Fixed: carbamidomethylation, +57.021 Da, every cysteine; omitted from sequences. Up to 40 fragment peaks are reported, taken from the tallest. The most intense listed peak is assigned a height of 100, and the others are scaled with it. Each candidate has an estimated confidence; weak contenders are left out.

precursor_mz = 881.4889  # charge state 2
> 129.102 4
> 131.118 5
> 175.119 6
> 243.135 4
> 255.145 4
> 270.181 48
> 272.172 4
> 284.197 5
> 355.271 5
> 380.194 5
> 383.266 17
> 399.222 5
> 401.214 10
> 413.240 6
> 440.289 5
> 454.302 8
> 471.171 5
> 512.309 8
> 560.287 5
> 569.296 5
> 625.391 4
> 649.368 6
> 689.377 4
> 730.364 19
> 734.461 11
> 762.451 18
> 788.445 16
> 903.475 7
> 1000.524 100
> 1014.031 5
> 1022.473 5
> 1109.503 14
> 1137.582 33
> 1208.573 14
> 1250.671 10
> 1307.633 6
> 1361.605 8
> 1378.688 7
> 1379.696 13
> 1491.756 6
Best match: VGLIELHPDVFAAQPR 0.99
Mods: none
Elemental formula: C81H128N22O22
Calculated monoisotopic mass: 1760.9574 Da
Mass error: +3.3 ppm
Bonds covered: 10 of 15
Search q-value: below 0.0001
Species: Drosophila melanogaster
Order taken from the database: V1-L3, F11-Q14
Assigned peaks: 129.10 a2, 175.12 y1, 243.14 int(IE), 255.15 y2-NH3, 270.18 b3, 272.17 y2, 284.20 int(GLI), 355.27 a4, 380.19 int(ELH), 383.27 b4, 413.24 int(GLIE), 512.31 b5, 560.29 y10-H2O(2+), 569.30 y10(2+), 625.39 b6, 689.38 y6, 734.46 a7, 762.45 b7, 788.45 y7, 903.48 y8, 1000.52 y9, 1137.58 y10, 1250.67 y11, 1379.70 y12

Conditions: This one is from Drosophila melanogaster. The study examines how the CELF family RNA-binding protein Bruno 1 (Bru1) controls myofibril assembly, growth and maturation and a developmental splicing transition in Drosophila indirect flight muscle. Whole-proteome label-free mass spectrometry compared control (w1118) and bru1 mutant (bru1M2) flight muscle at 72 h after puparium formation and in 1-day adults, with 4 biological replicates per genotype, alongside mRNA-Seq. Sample details: material: flight muscle. The enzyme used for digestion was trypsin. These are HCD spectra acquired on Q Exactive HF.